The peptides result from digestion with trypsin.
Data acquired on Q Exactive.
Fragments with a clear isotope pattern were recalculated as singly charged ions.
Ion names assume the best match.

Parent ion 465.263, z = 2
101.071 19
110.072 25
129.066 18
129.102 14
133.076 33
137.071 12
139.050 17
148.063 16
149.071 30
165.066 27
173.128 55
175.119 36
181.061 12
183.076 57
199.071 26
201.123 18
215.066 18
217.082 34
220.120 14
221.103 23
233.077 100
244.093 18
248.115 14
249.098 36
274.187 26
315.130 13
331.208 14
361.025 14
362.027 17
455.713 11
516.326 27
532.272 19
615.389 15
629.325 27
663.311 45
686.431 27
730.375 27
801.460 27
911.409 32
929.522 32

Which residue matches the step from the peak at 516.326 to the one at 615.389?
Taking the difference yields 99.063, in agreement with valine (V), residue mass 99.068.

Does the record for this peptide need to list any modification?
Yes. The peptide carries the following: carbamidomethylation on K6.

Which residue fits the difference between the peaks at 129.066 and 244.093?
Between the peaks lies a gap of 115.027, matching aspartate (D), for which the residue mass is 115.027.

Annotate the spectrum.
a2 = 101.07; b2 = 129.07; y1 = 175.12; b3 = 244.09; y2 = 274.19; b4 = 315.13; y3 = 331.21; y4 = 516.33; y5 = 615.39; y6 = 686.43; y7 = 801.46; precursor = 929.52

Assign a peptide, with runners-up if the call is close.
1. GADAVK(cam)GVR - 0.90

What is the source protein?
Myosin heavy chain, fast skeletal muscle (zgc:66156, A0AB32TF38), residues 1836 to 1844 (other genes whose proteins hold it: 10).

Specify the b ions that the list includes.
b2, b3 and b4.

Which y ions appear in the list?
y1, y2, y3, y4, y5, y6 and y7.

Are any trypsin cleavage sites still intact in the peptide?
No site was missed.